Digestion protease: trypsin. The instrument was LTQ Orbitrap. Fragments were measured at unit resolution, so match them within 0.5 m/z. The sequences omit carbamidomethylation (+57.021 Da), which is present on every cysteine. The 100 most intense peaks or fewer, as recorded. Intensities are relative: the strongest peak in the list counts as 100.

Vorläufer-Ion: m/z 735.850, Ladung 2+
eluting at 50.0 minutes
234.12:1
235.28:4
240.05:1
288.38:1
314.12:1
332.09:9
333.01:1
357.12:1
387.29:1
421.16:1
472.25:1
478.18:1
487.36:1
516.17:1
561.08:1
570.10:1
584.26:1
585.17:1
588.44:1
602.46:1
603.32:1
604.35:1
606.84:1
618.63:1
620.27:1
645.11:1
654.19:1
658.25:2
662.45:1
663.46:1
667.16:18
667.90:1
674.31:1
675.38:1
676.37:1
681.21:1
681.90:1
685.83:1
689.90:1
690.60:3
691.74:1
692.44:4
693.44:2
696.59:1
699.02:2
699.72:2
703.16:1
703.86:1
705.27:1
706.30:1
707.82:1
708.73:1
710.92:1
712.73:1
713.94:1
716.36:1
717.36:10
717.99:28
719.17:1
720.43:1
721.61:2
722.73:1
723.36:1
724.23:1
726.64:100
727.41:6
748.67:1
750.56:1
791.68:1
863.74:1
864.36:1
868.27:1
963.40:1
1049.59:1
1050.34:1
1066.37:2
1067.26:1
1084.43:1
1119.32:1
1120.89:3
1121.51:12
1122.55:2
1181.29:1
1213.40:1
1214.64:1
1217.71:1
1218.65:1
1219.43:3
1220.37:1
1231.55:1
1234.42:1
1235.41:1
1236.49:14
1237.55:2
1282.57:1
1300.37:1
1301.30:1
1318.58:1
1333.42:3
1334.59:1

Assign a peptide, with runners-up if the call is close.
  HPDASVNFSEFSK(+6.02) | 99%

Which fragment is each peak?
y10 1121.51
y11 1236.49
y12 1333.42
y12^2 667.16
b2 235.28
y11-NH3 1219.43
b3-H2O 332.09
b10-H2O 1066.37
prec-H2O^2 726.64
b10-H2O iso1 1067.26
y10 iso1 1122.55
y11-NH3 iso1 1220.37
y11 iso1 1237.55
y12 iso1 1334.59

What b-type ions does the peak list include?
b2.

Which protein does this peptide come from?
High mobility group protein B1 (Hmgb1, P63158), residues 31 to 43; it is shared, with other genes numbering 1.